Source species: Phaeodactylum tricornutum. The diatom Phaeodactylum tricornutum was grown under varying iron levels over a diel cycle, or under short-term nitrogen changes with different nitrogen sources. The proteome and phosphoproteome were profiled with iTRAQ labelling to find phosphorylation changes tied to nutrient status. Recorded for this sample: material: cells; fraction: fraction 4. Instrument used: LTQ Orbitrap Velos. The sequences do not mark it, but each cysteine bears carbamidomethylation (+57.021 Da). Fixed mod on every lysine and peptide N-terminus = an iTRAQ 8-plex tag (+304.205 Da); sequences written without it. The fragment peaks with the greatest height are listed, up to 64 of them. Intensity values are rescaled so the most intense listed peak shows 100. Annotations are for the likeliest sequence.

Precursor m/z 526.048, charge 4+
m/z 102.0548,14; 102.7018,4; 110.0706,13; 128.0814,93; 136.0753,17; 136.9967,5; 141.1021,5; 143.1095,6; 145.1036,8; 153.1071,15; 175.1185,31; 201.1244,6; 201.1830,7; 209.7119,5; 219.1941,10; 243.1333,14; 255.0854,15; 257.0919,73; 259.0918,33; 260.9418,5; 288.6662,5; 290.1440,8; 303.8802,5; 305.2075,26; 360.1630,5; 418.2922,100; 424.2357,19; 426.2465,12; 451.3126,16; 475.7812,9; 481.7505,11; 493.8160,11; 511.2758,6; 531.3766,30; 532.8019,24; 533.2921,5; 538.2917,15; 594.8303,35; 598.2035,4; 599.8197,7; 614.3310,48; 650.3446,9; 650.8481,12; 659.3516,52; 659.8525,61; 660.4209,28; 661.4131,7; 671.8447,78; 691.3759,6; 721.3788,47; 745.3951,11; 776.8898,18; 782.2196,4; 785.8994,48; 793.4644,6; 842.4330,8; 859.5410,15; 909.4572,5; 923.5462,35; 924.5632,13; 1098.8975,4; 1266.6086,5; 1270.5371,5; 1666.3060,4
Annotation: y1 +R = 175.1185 | y2 +D = 290.1440 | y4(2+) +KE = 426.2465 | y5(2+) +V = 475.7812 | y6(2+) +N = 532.8019 | y7(2+) +Y = 614.3310 | y8(2+) +D = 671.8447 | y9(2+) +V = 721.3788 | y10(2+) +E = 785.8994 | y11(2+) +I = 842.4330 | b1 +I = 418.2922 | b2 +I = 531.3766 | b3 +E = 660.4209 | y10-H2O(2+) = 776.8898 | int IE = 243.1333 | int VKE = 661.4131 | imm. E = 102.0548 | imm. Y = 136.0753 | cleaved tag = 305.2075
Suggested sequence: IIEVDYNVKEDR
Estimated probability: 99%
Modifications: only the fixed ones
Bonds covered: 10 of 11
Measured neutral mass: 2100.163 Da
Order not shown by the fragments: K9-E10